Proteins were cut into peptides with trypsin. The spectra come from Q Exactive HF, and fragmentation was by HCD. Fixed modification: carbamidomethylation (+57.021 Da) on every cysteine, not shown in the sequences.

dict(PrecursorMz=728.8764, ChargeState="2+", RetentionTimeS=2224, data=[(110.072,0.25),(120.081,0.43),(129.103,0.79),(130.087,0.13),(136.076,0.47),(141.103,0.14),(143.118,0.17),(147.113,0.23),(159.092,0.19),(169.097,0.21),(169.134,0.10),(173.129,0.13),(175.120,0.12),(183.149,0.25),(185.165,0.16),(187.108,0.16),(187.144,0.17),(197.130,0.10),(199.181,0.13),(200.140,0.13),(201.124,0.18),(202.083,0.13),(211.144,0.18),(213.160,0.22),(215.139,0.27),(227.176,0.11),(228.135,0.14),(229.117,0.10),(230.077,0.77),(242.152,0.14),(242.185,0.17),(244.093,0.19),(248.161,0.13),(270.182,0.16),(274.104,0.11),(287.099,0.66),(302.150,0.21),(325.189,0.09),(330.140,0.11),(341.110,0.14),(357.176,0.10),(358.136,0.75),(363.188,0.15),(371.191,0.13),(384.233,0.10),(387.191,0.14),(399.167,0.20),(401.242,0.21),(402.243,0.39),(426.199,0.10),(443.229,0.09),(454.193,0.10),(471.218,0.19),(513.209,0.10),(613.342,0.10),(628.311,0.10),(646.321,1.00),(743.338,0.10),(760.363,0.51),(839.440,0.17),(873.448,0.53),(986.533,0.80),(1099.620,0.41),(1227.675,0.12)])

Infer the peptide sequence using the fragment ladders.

Neutral mass 1455.738 Da (precursor m/z 728.8764, 2+).

y series | from C-terminus | start H2O + H+ (19.018):
y1 147.113: +128.095 = K
y2 248.161: +101.048 = T
y3 363.188: +115.027 = D
y5 646.321: +283.133 = possibly P + W
y6 760.363: +114.042 = N
y7 873.448: +113.085 = L/I
y8 986.533: +113.085 = L/I
y9 1099.620: +113.087 = L/I
y? 1227.675: +128.055 = possibly Q, or A + G
From the final y ion to the full peptide (MH+): 229.07 = possibly D + N

b ions read from the N-terminal end; the starting point is a proton (1.007):
b2 230.077: +229.070 = possibly D + N
b3 287.099: +57.022 = G
b4 358.136: +71.037 = A
b5 471.218: +113.082 = L/I

Putting the steps together: <gap 229.070>GALLLN<gap 283.133>DTK. This is not a full sequence. Mass does not tell L from I, so L stands for either.

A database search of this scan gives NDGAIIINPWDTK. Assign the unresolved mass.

ND accounts for the 229.070 gap (calc. 229.070).
PW accounts for the 283.133 gap (calc. 283.132).
Whole peptide: calculated 1455.736 Da, measured 1455.738.

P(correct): 99%
Peaks accounted for: y1-H2O 129.103, y1-NH3 130.087, y1 147.113, imm W 159.092, II-CO internal 199.181, IN-CO internal 200.140, a2 202.083, II internal 227.176, IN internal 228.135, b2 230.077, GAI internal 242.152, DGA internal 244.093, y2 248.161, b3 287.099, INP internal 325.189, a4 330.140, b4-NH3 341.110, DGAI internal 357.176, b4 358.136, y3 363.188, PWD internal 399.167, a5 443.229, b5-NH3 454.193, b5 471.218, NPWD internal 513.209, y5-H2O 628.311, y5 646.321, y6-NH3 743.338, y6 760.363, y7 873.448, y8 986.533, y9 1099.620, y11 1227.675